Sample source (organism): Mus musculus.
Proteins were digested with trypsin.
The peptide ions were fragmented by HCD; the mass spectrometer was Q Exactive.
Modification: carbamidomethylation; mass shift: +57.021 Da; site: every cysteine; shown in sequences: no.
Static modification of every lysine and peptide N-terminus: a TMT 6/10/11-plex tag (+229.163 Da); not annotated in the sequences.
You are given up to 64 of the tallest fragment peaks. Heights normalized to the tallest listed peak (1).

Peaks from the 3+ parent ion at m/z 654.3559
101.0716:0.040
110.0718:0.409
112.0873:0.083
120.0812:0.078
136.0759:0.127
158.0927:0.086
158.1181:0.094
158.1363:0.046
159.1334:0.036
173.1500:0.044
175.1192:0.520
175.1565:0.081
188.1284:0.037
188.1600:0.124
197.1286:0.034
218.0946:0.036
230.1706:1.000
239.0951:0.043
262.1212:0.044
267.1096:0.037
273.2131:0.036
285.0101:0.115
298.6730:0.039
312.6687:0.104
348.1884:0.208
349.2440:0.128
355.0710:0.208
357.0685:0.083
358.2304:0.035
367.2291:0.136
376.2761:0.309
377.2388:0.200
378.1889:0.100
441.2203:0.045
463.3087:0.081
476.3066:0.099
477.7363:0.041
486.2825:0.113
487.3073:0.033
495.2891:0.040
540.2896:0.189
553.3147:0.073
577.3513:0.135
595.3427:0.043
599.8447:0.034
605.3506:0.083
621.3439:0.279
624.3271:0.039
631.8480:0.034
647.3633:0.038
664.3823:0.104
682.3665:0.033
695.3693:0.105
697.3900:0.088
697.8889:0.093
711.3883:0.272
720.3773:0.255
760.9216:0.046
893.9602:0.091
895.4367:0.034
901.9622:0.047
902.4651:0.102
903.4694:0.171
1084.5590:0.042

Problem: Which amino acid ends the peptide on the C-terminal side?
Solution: The residue is arginine (R).

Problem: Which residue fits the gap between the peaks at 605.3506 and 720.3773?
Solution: The gap equals 115.0267 and corresponds to aspartate (D), which has a residue mass of 115.0269.

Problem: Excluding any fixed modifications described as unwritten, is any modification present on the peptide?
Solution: No, nothing to report.

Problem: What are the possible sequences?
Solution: {"FVEDTKNEVHER": "very strong"}

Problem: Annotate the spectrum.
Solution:
110.0718: imm H
112.0873: imm R-NH3
120.0812: imm F
158.0927: y1-NH3
175.1192: y1
230.1706: cleaved tag
349.2440: a1
377.2388: b1
441.2203: y3
476.3066: b2
540.2896: y4
577.3513: a3
605.3506: b3
621.3439: y8²⁺
711.3883: b8²⁺
720.3773: b4
760.9216: b9²⁺